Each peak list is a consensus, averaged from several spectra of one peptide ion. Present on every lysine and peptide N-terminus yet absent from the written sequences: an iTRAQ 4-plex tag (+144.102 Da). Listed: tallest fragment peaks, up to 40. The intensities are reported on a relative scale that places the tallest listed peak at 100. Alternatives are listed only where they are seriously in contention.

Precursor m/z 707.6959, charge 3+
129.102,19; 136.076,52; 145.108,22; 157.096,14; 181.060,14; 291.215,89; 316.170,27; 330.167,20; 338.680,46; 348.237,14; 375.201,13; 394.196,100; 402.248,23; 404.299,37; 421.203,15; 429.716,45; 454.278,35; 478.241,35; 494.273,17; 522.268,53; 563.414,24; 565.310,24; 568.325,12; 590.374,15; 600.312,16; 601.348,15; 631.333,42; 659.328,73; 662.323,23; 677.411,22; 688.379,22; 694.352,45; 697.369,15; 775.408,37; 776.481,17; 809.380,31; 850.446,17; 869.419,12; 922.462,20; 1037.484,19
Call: ETFHQAILDIDEYVQR 99%
Mods: only the fixed ones
Formula: C92[13C]3H145N24[15N]O30
Calculated mass: 2120.0660 Da
Explained intensity: 53%
Bond coverage: 11 of 15
Fragment matches:
129.102,19 "?"; 136.076,52 "imm. Y"; 145.108,22 "whole tag"; 157.096,14 "?"; 181.060,14 "?"; 291.215,89 "?"; 316.170,27 "?"; 330.167,20 "b4++"; 338.680,46 "?"; 348.237,14 "?"; 375.201,13 "b2"; 394.196,100 "b5++"; 402.248,23 "y3"; 404.299,37 "?"; 421.203,15 "b6-NH3++"; 429.716,45 "b6++"; 454.278,35 "?"; 478.241,35 "?"; 494.273,17 "a3"; 522.268,53 "b3"; 563.414,24 "?"; 565.310,24 "y4"; 568.325,12 "?"; 590.374,15 "?"; 600.312,16 "b9++"; 601.348,15 "?"; 631.333,42 "a4"; 659.328,73 "b4"; 662.323,23 "?"; 677.411,22 "?"; 688.379,22 "?"; 694.352,45 "y5"; 697.369,15 "?"; 775.408,37 "?"; 776.481,17 "?"; 809.380,31 "y6"; 850.446,17 "?"; 869.419,12 "?"; 922.462,20 "y7"; 1037.484,19 "y8"

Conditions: Species of origin: Plasmodium falciparum. Fragmentation was done with HCD.